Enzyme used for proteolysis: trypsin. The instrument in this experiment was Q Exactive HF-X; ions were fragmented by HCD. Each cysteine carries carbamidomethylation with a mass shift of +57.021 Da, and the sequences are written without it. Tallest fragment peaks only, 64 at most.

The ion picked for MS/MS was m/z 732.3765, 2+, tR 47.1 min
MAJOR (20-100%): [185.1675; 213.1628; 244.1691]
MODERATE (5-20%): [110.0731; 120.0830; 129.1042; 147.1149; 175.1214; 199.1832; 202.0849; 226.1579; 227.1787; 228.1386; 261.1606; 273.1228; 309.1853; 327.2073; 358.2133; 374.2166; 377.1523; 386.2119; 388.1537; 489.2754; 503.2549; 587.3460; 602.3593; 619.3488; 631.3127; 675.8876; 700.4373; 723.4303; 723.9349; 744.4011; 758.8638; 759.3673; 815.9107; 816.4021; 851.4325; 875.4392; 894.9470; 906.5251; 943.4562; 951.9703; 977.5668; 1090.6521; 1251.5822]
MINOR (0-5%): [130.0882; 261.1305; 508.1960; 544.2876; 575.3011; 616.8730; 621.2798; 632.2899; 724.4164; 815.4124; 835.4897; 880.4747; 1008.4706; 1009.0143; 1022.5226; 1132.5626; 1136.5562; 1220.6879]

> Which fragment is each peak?
- 120.0830: imm. F
- 129.1042: y1-H2O
- 130.0882: y1-NH3
- 147.1149: y1
- 185.1675: a2
- 213.1628: b2
- 226.1579: y2-H2O
- 244.1691: y2
- 273.1228: internal QSG
- 377.1523: internal DNF
- 386.2119: internal IQSG
- 388.1537: internal QSGD
- 503.2549: y5
- 508.1960: internal DNFM
- 631.3127: y6
- 744.4011: y7
- 816.4021: b7-NH3
- 875.4392: y8
- 1136.5562: y10
- 1251.5822: y11

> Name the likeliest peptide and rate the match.
VIDNFMIQSGDPK, probability 99%
Probably co-isolated: ILM[+15.9949]LAANHILNPK, charge 2, m/z 732.44; its peaks: b2 227.1787, y3 358.2133, b3 374.2166, y7 835.4897, y8 906.5251, y9 977.5668, y10 1090.6521